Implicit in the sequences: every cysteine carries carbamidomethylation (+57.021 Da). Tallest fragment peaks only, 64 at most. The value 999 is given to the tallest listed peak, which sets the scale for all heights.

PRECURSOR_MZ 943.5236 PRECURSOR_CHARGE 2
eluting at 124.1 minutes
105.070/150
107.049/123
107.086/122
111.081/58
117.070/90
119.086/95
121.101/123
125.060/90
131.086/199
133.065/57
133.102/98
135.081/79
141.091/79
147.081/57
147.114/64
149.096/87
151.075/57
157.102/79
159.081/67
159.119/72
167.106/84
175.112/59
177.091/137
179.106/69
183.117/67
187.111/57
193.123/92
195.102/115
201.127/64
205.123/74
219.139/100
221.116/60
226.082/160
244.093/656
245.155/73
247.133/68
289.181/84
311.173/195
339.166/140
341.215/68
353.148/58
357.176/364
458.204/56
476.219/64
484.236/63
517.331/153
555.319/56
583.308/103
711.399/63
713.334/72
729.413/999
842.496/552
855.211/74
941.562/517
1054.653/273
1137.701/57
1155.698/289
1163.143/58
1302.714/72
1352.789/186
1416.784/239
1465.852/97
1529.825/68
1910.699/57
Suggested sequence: ENIINM[+15.9949]TIVLPDGTIVK (strong)
Modifications: oxidation on M6; Elemental formula: C83H144N20O27S; Precursor mass error: +5.1 ppm; Explained intensity: 57%; Species: Saccharomyces cerevisiae
Peak identities: {"y1+": 147.114, "b2-H2O+": 226.082, "b2+": 244.093, "b3-H2O+": 339.166, "NII internal": 341.215, "b3+": 357.176, "INM[+15.9949]T internal": 476.219, "PDGTI internal": 484.236, "y5+": 517.331, "PDGTIV internal": 583.308, "y7-H2O+": 711.399, "b6-H2O+": 713.334, "y7+": 729.413, "y8+": 842.496, "y9+": 941.562, "y10+": 1054.653, "y11-H2O+": 1137.701, "y11+": 1155.698, "y12+": 1302.714, "y13+": 1416.784, "y14-CH4SO+": 1465.852}

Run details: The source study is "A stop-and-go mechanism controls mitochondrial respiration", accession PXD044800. Organism(s): Saccharomyces cerevisiae. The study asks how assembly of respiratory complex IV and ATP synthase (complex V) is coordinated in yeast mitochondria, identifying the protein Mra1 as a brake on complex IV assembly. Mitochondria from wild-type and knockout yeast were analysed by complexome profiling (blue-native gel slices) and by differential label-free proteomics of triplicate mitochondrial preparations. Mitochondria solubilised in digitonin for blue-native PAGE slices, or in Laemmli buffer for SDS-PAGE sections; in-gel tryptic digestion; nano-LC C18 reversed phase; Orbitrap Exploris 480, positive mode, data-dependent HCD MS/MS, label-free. Sample details: material: mitochondria. The peptides come from proteins digested with trypsin. Instrument | Orbitrap Exploris 480.